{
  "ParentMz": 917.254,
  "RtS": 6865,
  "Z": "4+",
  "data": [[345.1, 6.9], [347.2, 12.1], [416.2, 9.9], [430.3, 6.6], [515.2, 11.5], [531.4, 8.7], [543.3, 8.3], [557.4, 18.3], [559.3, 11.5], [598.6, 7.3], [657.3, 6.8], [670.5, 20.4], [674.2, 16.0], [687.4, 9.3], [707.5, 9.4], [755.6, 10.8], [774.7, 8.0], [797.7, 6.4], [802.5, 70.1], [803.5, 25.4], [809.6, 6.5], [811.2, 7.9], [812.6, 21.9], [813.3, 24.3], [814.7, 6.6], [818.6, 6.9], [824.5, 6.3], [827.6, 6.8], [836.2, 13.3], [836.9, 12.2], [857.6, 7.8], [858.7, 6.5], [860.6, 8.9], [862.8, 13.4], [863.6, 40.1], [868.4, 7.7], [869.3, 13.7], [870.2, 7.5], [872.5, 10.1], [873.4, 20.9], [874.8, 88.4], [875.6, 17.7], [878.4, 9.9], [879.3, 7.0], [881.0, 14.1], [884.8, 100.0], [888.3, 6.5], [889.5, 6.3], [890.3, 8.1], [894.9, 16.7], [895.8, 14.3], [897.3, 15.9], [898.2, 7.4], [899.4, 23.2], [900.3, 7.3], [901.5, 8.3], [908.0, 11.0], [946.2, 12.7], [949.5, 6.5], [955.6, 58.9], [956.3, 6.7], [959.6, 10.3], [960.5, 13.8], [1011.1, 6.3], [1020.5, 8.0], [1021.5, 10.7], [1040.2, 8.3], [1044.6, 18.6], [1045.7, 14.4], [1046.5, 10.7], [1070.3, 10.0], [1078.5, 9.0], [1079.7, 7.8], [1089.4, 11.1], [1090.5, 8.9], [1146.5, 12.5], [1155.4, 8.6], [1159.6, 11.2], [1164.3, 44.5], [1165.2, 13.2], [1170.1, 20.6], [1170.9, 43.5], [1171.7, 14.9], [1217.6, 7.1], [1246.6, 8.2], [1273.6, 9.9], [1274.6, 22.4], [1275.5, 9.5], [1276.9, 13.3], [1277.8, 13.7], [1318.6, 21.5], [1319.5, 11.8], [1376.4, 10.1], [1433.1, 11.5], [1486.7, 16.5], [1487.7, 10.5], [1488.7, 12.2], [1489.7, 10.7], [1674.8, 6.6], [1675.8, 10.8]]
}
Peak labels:
430.3,b(2)
531.4,y(5) or b(3)
557.4,b(6)^2
670.5,b(8)^2
687.4,y(7)-18
802.5,y(8)
803.5,y(8) isotope
874.8,b(19)^3
946.2,b(11)^2
955.6,b(21)^3
1044.6,y(10)
1045.7,y(10) isotope
1159.6,y(11)
1164.3,y(21)^2
1376.4,b(20)^2
1433.1,b(21)^2
1488.7,y(15)
1489.7,y(15) isotope
1675.8,y(28)^2
Peptide call: (tmt)-SITPQK(tmt)PEPK(tmt)PETGSGNADEIPSSVVASR, probability 99%
Modifications: a TMT 6/10/11-plex tag on the N-terminus, a TMT 6/10/11-plex tag on K6 and a TMT 6/10/11-plex tag on K10 | Share of listed intensity explained: 31% | Bond coverage: 10 of 28 | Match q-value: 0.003 | Source protein: Oligophrenin-1 (Ophn1, Q99J31) | Location: 751-779 | Protein's organism: Mus musculus | Order not shown by the fragments: T3-K6, P7-E8, P9-P11, E12-G14, S15-A18, P22-R29

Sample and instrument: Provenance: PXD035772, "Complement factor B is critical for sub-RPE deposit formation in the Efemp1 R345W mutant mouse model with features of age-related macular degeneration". The biological source of the sample is Mus musculus. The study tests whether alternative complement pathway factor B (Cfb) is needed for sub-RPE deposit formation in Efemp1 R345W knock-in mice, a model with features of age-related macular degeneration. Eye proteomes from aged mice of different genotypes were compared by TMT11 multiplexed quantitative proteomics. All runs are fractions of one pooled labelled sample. Digested with trypsin. The mass spectrometer used was Orbitrap Fusion Lumos, with CID as the fragmentation method. Low-resolution MS/MS; allow 0.5 m/z on fragment masses.